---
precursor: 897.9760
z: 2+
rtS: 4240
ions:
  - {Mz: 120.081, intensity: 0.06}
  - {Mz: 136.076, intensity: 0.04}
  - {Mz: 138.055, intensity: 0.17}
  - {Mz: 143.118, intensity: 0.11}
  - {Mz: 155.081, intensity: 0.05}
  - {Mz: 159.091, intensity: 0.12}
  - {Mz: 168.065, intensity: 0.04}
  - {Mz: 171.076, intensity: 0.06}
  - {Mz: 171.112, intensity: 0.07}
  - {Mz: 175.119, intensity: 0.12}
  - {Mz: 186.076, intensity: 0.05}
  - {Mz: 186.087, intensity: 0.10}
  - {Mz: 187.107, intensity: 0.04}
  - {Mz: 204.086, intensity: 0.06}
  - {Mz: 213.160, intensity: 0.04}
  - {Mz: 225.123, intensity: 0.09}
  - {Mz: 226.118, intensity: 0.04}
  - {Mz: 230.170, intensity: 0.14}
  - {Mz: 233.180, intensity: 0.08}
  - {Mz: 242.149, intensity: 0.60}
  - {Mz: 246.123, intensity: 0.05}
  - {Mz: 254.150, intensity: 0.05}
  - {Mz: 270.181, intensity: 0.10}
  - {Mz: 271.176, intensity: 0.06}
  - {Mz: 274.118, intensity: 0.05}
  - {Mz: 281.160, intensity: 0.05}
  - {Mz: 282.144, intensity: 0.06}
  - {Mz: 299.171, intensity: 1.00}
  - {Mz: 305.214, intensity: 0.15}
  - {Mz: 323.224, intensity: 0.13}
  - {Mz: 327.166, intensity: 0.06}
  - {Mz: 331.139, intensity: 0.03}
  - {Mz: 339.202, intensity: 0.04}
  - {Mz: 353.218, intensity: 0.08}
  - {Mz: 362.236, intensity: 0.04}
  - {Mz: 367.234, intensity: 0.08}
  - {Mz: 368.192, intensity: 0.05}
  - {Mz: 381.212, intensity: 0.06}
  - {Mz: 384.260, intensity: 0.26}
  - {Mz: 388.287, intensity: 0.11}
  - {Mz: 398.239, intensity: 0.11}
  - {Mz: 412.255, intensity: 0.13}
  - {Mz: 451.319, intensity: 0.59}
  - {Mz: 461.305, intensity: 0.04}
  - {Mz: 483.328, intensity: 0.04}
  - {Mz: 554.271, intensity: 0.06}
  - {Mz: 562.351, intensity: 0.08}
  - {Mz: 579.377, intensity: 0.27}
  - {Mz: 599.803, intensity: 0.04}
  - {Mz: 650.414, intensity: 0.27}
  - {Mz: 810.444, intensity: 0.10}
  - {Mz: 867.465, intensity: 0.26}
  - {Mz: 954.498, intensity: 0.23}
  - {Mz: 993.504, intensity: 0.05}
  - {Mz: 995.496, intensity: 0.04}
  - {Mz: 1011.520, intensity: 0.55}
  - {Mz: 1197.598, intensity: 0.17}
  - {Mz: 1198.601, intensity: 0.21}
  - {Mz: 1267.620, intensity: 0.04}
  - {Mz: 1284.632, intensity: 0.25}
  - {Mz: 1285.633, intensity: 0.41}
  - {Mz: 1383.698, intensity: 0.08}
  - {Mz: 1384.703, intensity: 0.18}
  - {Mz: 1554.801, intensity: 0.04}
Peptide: LQGIVSWGSGC[+57.0215]AQK[+304.2071] [0.99]
Mods: carbamidomethylation on C11 and a TMTpro tag on K14
Error: -2.5 ppm
Intensity explained: 72%
Bonds covered: 12 of 13
Taxon: Bos taurus
Residues the ladder does not order: L1-Q2
Peak labels:
b3 299.171
b2 242.149
y1 451.319
y7 1011.520
y3 650.414
y2 579.377
a4 384.260
y5 867.465
y9 1284.632
y6 954.498
y8 isotope 1198.601
y8 1197.598
whole tag 305.214
b4 412.255
W immonium 159.091
int QGIV 398.239
int GI-28 143.118
int QG 186.087
int GIV 270.181
y4 810.444
b2-17 225.123
y10 1383.698
y2-17 562.351
int GI 171.112
b3-17 282.144
a3 271.176
b3-18 281.160
int SW 274.118
int SW-28 246.123
y7-18 993.504
int VS 187.107
int IV 213.160
int SWG 331.139

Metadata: The analysed material came from Homo sapiens. The proteins had been digested by trypsin. Spectra from Orbitrap Exploris 480, fragmentation method HCD.